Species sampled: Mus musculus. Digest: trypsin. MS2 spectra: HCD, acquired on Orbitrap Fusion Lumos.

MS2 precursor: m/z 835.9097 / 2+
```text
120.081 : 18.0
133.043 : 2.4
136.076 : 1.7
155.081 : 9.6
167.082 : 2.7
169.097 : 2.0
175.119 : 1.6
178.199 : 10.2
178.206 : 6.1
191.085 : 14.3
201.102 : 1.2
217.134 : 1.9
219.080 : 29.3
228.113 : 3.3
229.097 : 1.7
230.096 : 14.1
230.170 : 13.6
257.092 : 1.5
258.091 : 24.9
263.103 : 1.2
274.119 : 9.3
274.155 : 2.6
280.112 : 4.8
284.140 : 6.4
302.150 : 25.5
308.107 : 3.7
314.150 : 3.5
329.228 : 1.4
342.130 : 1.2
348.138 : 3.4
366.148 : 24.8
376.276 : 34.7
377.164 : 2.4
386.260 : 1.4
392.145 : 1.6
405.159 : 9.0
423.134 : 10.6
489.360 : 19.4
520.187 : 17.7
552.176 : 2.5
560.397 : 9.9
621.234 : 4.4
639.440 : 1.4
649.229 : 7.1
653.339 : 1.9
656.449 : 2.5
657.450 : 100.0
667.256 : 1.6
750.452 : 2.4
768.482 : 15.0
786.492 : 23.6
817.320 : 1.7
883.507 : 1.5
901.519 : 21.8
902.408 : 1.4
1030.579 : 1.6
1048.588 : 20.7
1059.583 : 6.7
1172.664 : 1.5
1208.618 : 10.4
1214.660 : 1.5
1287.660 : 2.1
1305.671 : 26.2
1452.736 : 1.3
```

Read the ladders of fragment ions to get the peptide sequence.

The precursor appears at m/z 835.9097 with charge 2+; its neutral mass is 1669.805 Da.

Stepping through the y ions from the C-terminus, beginning from water plus a proton (19.018):
y1 376.276: +357.258 = K(+229.16)
y2 489.360: +113.084 = L/I
y3 560.397: +71.037 = A
y4 657.450: +97.053 = P
y5 786.492: +129.042 = E
y6 901.519: +115.027 = D
y7 1048.588: +147.069 = F
y8 1208.618: +160.030 = C(+57.02)
y9 1305.671: +97.053 = P
y10 1452.736: +147.065 = F
From the final y ion to the whole peptide (MH+): 218.08 = possibly A + M(+15.99), or M + S (order not shown)

Starting from a proton (1.007), the b series reads from the N-terminus:
b2 219.080: +218.073 = possibly A + M(+15.99), or M + S (order not shown)
b3 366.148: +147.068 = F

Reading, N- to C-terminus: [218.073 Da]FPC[+57.0215]FDEPALK[+229.1629] (unresolved stretches are given as masses). Read L as L or I.

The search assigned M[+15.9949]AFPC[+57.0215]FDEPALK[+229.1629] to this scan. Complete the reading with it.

218.073: M[+15.9949]A, 218.073 by calculation
Total: 1669.805 Da calculated, 1669.805 Da from the precursor.

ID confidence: very high, 99%
Interpreted peaks: 376.276 [y1]; 489.360 [y2]; 560.397 [y3]; 657.450 [y4]; 786.492 [y5]; 901.519 [y6]; 1048.588 [y7]; 1208.618 [y8]; 1305.671 [y9]; 653.339 [y9²⁺]; 1452.736 [y10]; 219.080 [b2]; 366.148 [b3]; 639.440 [y4-H2O]; 768.482 [y5-H2O]; 883.507 [y6-H2O]; 1030.579 [y7-H2O]; 1287.660 [y9-H2O]; 155.081 [b2-CH4SO]; 302.150 [b3-CH4SO]; 348.138 [b3-H2O]; 191.085 [a2]; 169.097 [int. PA]; 230.096 [int. PC[+57.0215]-CO]; 258.091 [int. PC[+57.0215]]; 263.103 [int. FD]; 280.112 [int. C[+57.0215]F-CO]; 308.107 [int. C[+57.0215]F]; 342.130 [int. DEP]; 392.145 [int. FDE]; 405.159 [int. FPC[+57.0215]]; 423.134 [int. C[+57.0215]FD]; 520.187 [int. PC[+57.0215]FD]; 552.176 [int. C[+57.0215]FDE]; 649.229 [int. PC[+57.0215]FDE]; 120.081 [imm(F)]; 133.043 [imm(C(cam))]; 230.170 [intact tag]